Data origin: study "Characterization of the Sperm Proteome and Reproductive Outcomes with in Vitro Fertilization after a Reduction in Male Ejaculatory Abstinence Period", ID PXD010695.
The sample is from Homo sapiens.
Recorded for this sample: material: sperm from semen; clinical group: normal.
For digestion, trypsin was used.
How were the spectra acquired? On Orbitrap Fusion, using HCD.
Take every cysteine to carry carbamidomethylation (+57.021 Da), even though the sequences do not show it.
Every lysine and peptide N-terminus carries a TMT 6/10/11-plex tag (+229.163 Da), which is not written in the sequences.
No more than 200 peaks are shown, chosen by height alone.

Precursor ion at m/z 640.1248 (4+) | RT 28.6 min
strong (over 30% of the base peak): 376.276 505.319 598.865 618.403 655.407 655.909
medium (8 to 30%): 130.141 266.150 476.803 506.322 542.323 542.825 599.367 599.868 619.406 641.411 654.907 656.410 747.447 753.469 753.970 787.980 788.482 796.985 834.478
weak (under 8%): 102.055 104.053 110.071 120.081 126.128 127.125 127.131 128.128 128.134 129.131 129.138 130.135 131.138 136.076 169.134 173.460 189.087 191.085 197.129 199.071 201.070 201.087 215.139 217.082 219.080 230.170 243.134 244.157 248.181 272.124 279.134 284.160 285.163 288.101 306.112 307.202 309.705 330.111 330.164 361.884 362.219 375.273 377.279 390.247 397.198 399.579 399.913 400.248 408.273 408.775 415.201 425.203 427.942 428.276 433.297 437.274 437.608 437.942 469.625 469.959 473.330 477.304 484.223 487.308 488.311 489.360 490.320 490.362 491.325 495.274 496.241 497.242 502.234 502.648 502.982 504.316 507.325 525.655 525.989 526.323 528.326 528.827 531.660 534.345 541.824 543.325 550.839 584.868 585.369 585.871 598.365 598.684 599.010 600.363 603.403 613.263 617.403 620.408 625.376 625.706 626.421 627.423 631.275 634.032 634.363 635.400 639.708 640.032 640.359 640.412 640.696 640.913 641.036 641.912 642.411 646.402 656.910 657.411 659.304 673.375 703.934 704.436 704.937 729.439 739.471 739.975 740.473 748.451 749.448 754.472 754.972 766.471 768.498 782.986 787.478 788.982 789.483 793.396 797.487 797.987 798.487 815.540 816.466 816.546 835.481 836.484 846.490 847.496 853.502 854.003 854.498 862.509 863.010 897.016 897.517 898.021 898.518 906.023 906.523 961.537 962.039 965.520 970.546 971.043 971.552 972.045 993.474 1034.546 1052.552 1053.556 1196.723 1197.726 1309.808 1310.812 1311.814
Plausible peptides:
* LKDHMLIPVSMSELEK | 99%
Chemical formula: C106[13C]12H200N23[15N]3O31S2 | Precursor mass error: +2.9 ppm | Matched intensity: 84% | Backbone bonds with an ion: 13 of 15 | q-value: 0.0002 | Protein match: N(G),N(G)-dimethylarginine dimethylaminohydrolase 1 (DDAH1, O94760) | Position in protein: 252-267 | Taxon: Homo sapiens | Observed mass: 2556.470 Da | Stretches of unproven order: L1-D3
Peak labels:
y1	376.28
y2	505.32
y3	618.40
y3^2	309.71
y4	747.45
y5	834.48
y6	965.52
y7	1052.55
b3	815.54
b3^2	408.27
b4^2	476.80
b5^2	542.32
b5^3	361.88
b6	1196.72
b6^2	598.87
b6^3	399.58
b7	1309.81
b7^2	655.41
b7^3	437.27
b8^2	703.93
b8^3	469.63
b9^2	753.47
b9^3	502.65
b10^2	796.99
b10^3	531.66
b11^2	862.51
b12^2	906.02
b13^2	970.55
y2-H2O	487.31
y2-H2O^2	244.16
y4-H2O	729.44
y5-H2O	816.47
y7-H2O	1034.55
b7-H2O^2	646.40
b10-H2O^2	787.98
b11-H2O^2	853.50
b12-H2O^2	897.02
b13-H2O^2	961.54
int PV-CO	169.13
int SE-CO	189.09
int SM-CO	191.09
int PV	197.13
int SE-H2O	199.07
int SM-H2O	201.07
int EL-CO	215.14
int SE	217.08
int SM	219.08
int EL	243.13
int PVS-H2O	266.15
int PVS	284.16
int SMS-H2O	288.10
int SMS	306.11
int SEL	330.16
int PVSM	415.20
int HMLI	495.27
int PVSMS	502.23
int PVSMSE	631.28
imm. E	102.06
imm. M	104.05
imm. H	110.07
intact tag	230.17
tag reporter	126.13
tag reporter	127.13
tag reporter	127.13
tag reporter	128.13
tag reporter	128.13
tag reporter	129.13
tag reporter	129.14
tag reporter	130.14
tag reporter	130.14
tag reporter	131.14
int PVS isotope	285.16
b5^3 isotope	362.22
y1 isotope	377.28
b6^3 isotope	399.91
b6^3 2nd isotope	400.25
b3^2 isotope	408.78
b7^3 isotope	437.61
b7^3 2nd isotope	437.94
b8^3 isotope	469.96
b4^2 isotope	477.30
y2-H2O isotope	488.31
b9^3 isotope	502.98
y2 isotope	506.32
y2 2nd isotope	507.33
b5^2 isotope	542.83
b5^2 2nd isotope	543.33
b6^2 isotope	599.37
b6^2 2nd isotope	599.87
y3 isotope	619.41
y3 2nd isotope	620.41
b7^2 isotope	655.91
b7^2 2nd isotope	656.41
b7^2 3rd isotope	656.91
b8^2 isotope	704.44
b8^2 2nd isotope	704.94
y4 isotope	748.45
y4 2nd isotope	749.45
b9^2 isotope	753.97
b9^2 2nd isotope	754.47
b9^2 3rd isotope	754.97
b10-H2O^2 isotope	788.48
b10-H2O^2 2nd isotope	788.98
b10-H2O^2 3rd isotope	789.48
b10^2 isotope	797.49
b10^2 2nd isotope	797.99
b10^2 3rd isotope	798.49
b3 isotope	816.55
y5 isotope	835.48
y5 2nd isotope	836.48
b11-H2O^2 isotope	854.00
b11-H2O^2 2nd isotope	854.50
b11^2 isotope	863.01
b12-H2O^2 isotope	897.52
b12-H2O^2 2nd isotope	898.02
b12-H2O^2 3rd isotope	898.52
b12^2 isotope	906.52
b13-H2O^2 isotope	962.04
b13^2 isotope	971.04
b13^2 2nd isotope	971.55
b13^2 3rd isotope	972.05
y7 isotope	1053.56
b6 isotope	1197.73
b7 isotope	1310.81
b7 2nd isotope	1311.81